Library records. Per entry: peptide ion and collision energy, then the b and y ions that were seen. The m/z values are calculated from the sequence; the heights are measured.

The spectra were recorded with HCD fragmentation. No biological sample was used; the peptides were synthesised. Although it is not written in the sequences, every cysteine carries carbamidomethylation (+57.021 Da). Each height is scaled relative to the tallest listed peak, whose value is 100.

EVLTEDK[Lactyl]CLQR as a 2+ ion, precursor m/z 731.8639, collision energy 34
Mz = 175.119 rel = 54 assignment = y1, Mz = 229.118 rel = 100 assignment = b2, Mz = 303.178 rel = 37 assignment = y2, Mz = 342.202 rel = 12 assignment = b3, Mz = 416.262 rel = 26 assignment = y3,
Mz = 443.250 rel = 5 assignment = b4, Mz = 580.779 rel = 4 assignment = b9++, Mz = 1121.526 rel = 4 assignment = y8, Mz = 1160.550 rel = 9 assignment = b9

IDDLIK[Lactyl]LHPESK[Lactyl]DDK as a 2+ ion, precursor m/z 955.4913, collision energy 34
Mz = 147.113 rel = 16 assignment = y1, Mz = 229.118 rel = 13 assignment = b2, Mz = 262.140 rel = 19 assignment = y2, Mz = 344.145 rel = 76 assignment = b3, Mz = 377.167 rel = 8 assignment = y3,
Mz = 442.260 rel = 3 assignment = b7++, Mz = 457.229 rel = 35 assignment = b4, Mz = 570.313 rel = 13 assignment = b5, Mz = 577.283 rel = 4 assignment = y4, Mz = 664.315 rel = 19 assignment = y5,
Mz = 670.838 rel = 13 assignment = y10++, Mz = 727.380 rel = 5 assignment = y11++, Mz = 770.429 rel = 14 assignment = b6, Mz = 783.922 rel = 5 assignment = y12++, Mz = 793.357 rel = 8 assignment = y6,
Mz = 841.436 rel = 4 assignment = y13++, Mz = 883.513 rel = 5 assignment = b7, Mz = 890.410 rel = 100 assignment = y7, Mz = 898.949 rel = 4 assignment = y14++, Mz = 1020.572 rel = 10 assignment = b8,
Mz = 1027.469 rel = 42 assignment = y8, Mz = 1140.553 rel = 32 assignment = y9, Mz = 1340.669 rel = 33 assignment = y10, Mz = 1453.753 rel = 11 assignment = y11, Mz = 1648.843 rel = 5 assignment = b13

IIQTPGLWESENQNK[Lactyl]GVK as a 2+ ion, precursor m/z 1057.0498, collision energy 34
Mz = 147.113 rel = 38 assignment = y1, Mz = 227.175 rel = 60 assignment = b2, Mz = 303.203 rel = 30 assignment = y3, Mz = 355.234 rel = 53 assignment = b3, Mz = 503.319 rel = 55 assignment = y4,
Mz = 617.362 rel = 44 assignment = y5, Mz = 745.420 rel = 33 assignment = y6, Mz = 859.463 rel = 55 assignment = y7, Mz = 988.506 rel = 61 assignment = y8, Mz = 1075.538 rel = 100 assignment = y9,
Mz = 1204.580 rel = 52 assignment = y10, Mz = 1390.660 rel = 91 assignment = y11, Mz = 1657.818 rel = 74 assignment = y14

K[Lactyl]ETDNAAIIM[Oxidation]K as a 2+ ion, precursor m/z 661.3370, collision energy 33
Mz = 147.113 rel = 31 assignment = y1, Mz = 294.148 rel = 100 assignment = y2, Mz = 330.166 rel = 78 assignment = b2, Mz = 401.682 rel = 3 assignment = b7++, Mz = 407.232 rel = 80 assignment = y3,
Mz = 431.214 rel = 34 assignment = b3, Mz = 520.316 rel = 31 assignment = y4, Mz = 546.241 rel = 10 assignment = b4, Mz = 591.353 rel = 23 assignment = y5, Mz = 660.284 rel = 3 assignment = b5,
Mz = 662.391 rel = 14 assignment = y6, Mz = 731.321 rel = 12 assignment = b6, Mz = 776.433 rel = 18 assignment = y7, Mz = 802.358 rel = 17 assignment = b7, Mz = 891.460 rel = 23 assignment = y8,
Mz = 915.442 rel = 10 assignment = b8, Mz = 992.508 rel = 82 assignment = y9, Mz = 1121.551 rel = 24 assignment = y10

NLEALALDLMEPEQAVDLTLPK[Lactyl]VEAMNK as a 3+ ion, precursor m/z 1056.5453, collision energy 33
Mz = 147.113 rel = 30 assignment = y1, Mz = 228.134 rel = 56 assignment = b2, Mz = 261.156 rel = 16 assignment = y2, Mz = 357.177 rel = 100 assignment = b3, Mz = 428.214 rel = 48 assignment = b4,
Mz = 541.298 rel = 63 assignment = b5, Mz = 612.335 rel = 76 assignment = b6, Mz = 725.419 rel = 46 assignment = b7, Mz = 840.446 rel = 39 assignment = b8

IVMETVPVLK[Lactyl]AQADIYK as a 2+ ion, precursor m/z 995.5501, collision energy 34
Mz = 147.113 rel = 8 assignment = y1, Mz = 213.160 rel = 27 assignment = b2, Mz = 310.176 rel = 6 assignment = y2, Mz = 344.200 rel = 4 assignment = b3, Mz = 423.260 rel = 2 assignment = y3,
Mz = 473.243 rel = 4 assignment = b4, Mz = 538.287 rel = 3 assignment = y4, Mz = 574.291 rel = 6 assignment = b5, Mz = 609.324 rel = 6 assignment = y5, Mz = 659.374 rel = 7 assignment = y11++,
Mz = 673.359 rel = 2 assignment = b6, Mz = 737.383 rel = 6 assignment = y6, Mz = 808.420 rel = 18 assignment = y7, Mz = 1008.536 rel = 14 assignment = y8, Mz = 1121.620 rel = 14 assignment = y9,
Mz = 1220.688 rel = 5 assignment = y10, Mz = 1317.741 rel = 100 assignment = y11, Mz = 1416.810 rel = 8 assignment = y12, Mz = 1517.857 rel = 6 assignment = y13

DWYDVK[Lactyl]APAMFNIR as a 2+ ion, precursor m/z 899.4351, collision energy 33
Mz = 175.119 rel = 10 assignment = y1, Mz = 288.203 rel = 4 assignment = y2, Mz = 302.114 rel = 55 assignment = b2, Mz = 402.246 rel = 4 assignment = y3, Mz = 424.726 rel = 1 assignment = y7++,
Mz = 465.177 rel = 10 assignment = b3, Mz = 549.314 rel = 6 assignment = y4, Mz = 580.204 rel = 18 assignment = b4, Mz = 679.272 rel = 5 assignment = b5, Mz = 680.355 rel = 4 assignment = y5,
Mz = 751.392 rel = 3 assignment = y6, Mz = 848.445 rel = 100 assignment = y7, Mz = 879.388 rel = 2 assignment = b6, Mz = 919.482 rel = 69 assignment = y8, Mz = 950.425 rel = 1 assignment = b7,
Mz = 1119.598 rel = 69 assignment = y9, Mz = 1218.666 rel = 15 assignment = y10, Mz = 1333.693 rel = 23 assignment = y11, Mz = 1496.757 rel = 5 assignment = y12